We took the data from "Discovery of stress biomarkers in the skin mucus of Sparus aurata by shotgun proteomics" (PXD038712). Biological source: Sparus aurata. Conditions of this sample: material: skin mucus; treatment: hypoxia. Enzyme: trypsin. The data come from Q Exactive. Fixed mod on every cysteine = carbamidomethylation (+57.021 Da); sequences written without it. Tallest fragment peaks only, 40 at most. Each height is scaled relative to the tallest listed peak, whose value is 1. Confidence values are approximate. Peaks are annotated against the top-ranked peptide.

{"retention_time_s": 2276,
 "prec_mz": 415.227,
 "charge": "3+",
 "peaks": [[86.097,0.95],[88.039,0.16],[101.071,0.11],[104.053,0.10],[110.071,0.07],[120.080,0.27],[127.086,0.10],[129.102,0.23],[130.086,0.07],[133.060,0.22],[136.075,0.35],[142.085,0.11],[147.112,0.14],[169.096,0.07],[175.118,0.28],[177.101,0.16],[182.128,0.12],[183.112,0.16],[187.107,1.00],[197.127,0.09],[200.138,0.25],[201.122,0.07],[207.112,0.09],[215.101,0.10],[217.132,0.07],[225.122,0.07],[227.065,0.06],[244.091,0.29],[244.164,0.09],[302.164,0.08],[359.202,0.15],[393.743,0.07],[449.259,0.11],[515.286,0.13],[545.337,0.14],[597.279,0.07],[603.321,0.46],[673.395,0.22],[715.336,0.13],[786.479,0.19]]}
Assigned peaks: {"175.118": "y1+", "545.337": "y4+", "673.395": "y5+", "786.479": "y6+", "393.743": "y6++", "515.286": "y8++", "215.101": "b2+", "200.138": "y3-NH3++", "449.259": "y7-NH3++", "88.039": "a1+", "187.107": "a2+", "244.091": "int DQ", "86.097": "Imm-L/I", "101.071": "Imm-Q"}
Possible identities:
#1 DVDQLQEIKR	0.99
Theoretical neutral mass: 1242.6568 Da
Intensity explained: 52%
Backbone bonds with an ion: 5 of 9
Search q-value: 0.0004
Source protein: Argininosuccinate lyase (ASL, A0A671W5Y1)
Location: 248-257
Observed mass: 1242.659 Da
Stretches of unproven order: D1-V2, D3-Q4, E7-K9